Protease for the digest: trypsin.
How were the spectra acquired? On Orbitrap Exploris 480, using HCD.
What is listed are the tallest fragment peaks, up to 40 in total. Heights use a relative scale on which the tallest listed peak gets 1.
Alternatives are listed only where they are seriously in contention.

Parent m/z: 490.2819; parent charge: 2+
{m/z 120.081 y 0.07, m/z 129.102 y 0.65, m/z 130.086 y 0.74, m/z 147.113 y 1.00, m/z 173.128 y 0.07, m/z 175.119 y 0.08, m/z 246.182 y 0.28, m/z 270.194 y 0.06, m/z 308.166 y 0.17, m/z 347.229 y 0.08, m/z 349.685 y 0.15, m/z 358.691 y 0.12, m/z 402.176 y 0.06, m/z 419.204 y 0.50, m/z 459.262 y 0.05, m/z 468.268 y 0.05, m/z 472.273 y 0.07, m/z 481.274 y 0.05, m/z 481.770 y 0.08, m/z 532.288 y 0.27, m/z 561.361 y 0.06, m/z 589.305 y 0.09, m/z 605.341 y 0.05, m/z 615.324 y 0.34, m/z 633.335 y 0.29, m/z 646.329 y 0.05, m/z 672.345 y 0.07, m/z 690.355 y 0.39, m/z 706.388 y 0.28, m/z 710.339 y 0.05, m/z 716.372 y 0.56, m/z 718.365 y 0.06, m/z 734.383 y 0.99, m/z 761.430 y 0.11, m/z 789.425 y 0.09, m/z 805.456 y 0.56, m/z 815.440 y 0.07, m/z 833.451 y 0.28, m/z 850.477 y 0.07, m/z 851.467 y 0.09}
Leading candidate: RFDITTVK (confidence 0.99)
Modifications: none; Bond coverage: 5 of 7; Termini: one end was not made by the enzyme; Order not shown by the fragments: R1-D3
Fragment annotation:
{m/z 120.081 y 0.07 ann imm F, m/z 129.102 y 0.65 ann y1-H2O, m/z 130.086 y 0.74 ann y1-NH3, m/z 147.113 y 1.00 ann y1, m/z 173.128 y 0.07 ann unknown, m/z 175.119 y 0.08 ann unknown, m/z 246.182 y 0.28 ann y2, m/z 270.194 y 0.06 ann unknown, m/z 308.166 y 0.17 ann b5-H2O++, m/z 347.229 y 0.08 ann y3, m/z 349.685 y 0.15 ann unknown, m/z 358.691 y 0.12 ann b6-H2O++, m/z 402.176 y 0.06 ann b3-NH3, m/z 419.204 y 0.50 ann b3, m/z 459.262 y 0.05 ann unknown, m/z 468.268 y 0.05 ann unknown, m/z 472.273 y 0.07 ann unknown, m/z 481.274 y 0.05 ann precursor-H2O++, m/z 481.770 y 0.08 ann precursor-NH3++, m/z 532.288 y 0.27 ann b4, m/z 561.361 y 0.06 ann y5, m/z 589.305 y 0.09 ann unknown, m/z 605.341 y 0.05 ann a5, m/z 615.324 y 0.34 ann b5-H2O, m/z 633.335 y 0.29 ann b5, m/z 646.329 y 0.05 ann unknown, m/z 672.345 y 0.07 ann unknown, m/z 690.355 y 0.39 ann unknown, m/z 706.388 y 0.28 ann a6, m/z 710.339 y 0.05 ann unknown, m/z 716.372 y 0.56 ann b6-H2O, m/z 718.365 y 0.06 ann unknown, m/z 734.383 y 0.99 ann b6, m/z 761.430 y 0.11 ann unknown, m/z 789.425 y 0.09 ann unknown, m/z 805.456 y 0.56 ann a7, m/z 815.440 y 0.07 ann b7-H2O, m/z 833.451 y 0.28 ann b7, m/z 850.477 y 0.07 ann unknown, m/z 851.467 y 0.09 ann unknown}